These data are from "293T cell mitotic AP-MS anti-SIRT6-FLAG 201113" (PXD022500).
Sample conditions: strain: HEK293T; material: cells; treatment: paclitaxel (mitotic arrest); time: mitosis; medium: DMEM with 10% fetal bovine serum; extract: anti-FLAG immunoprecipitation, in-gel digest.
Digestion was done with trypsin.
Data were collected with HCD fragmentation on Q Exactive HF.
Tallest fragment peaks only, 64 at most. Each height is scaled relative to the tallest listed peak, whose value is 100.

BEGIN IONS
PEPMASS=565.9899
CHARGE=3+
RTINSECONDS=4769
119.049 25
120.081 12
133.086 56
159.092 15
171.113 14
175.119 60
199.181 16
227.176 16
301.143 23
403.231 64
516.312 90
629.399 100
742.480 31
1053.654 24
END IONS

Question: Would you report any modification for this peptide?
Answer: No, there is none to report.

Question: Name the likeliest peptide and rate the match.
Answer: LGDDLEPTLLLLLDR, probability 99%

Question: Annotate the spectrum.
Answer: 175.119 y1; 403.231 y3; 516.312 y4; 629.399 y5; 742.480 y6; 171.113 b2; 199.181 int LL-CO; 227.176 int LL